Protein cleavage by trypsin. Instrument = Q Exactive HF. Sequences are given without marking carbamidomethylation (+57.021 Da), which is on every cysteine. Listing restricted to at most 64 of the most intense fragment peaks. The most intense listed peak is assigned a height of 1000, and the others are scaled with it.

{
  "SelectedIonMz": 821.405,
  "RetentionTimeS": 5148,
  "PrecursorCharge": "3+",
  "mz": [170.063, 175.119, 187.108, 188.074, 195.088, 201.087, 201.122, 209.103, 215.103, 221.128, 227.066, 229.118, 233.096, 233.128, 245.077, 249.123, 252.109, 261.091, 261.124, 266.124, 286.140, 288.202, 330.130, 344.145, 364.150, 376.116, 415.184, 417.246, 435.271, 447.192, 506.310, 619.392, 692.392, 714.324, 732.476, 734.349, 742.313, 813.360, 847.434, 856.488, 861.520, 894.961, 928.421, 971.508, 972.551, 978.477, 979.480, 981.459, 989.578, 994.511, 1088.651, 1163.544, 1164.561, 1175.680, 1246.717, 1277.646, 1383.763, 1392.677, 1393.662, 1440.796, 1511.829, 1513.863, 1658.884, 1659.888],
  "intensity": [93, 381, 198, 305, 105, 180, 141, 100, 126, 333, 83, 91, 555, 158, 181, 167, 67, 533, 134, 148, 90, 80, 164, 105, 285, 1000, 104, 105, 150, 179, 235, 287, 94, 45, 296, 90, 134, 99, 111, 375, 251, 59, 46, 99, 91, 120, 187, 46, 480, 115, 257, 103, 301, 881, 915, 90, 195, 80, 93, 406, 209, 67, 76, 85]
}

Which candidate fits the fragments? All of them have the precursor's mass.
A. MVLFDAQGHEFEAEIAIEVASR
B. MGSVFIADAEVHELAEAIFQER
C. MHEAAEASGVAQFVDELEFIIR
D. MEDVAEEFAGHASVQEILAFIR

Answer D: MEDVAEEFAGHASVQEILAFIR. In terms of matched b and y ions, the counts are 1 for A, 1 for B, 2 for C and 19 for D.

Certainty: 99%
Interpreted peaks:
ion	m/z
y1	175.119
SV internal	187.108
GH internal	195.088
AE internal	201.087
HA internal	209.103
DV internal	215.103
ED-H2O internal	227.066
a2	233.096
ED internal	245.077
b2	261.091
AGH internal	266.124
DVA internal	286.140
y2	288.202
AEE internal	330.130
EDV internal	344.145
b3	376.116
EDVA internal	415.184
y3	435.271
y4	506.310
y5	619.392
y12++	692.392
y6	732.476
y7	861.520
y8-NH3	972.551
y8	989.578
y18++	994.511
y9	1088.651
y10	1175.680
y11	1246.717
y12	1383.763
y13	1440.796
y14	1511.829
y15	1658.884
y15 iso1	1659.888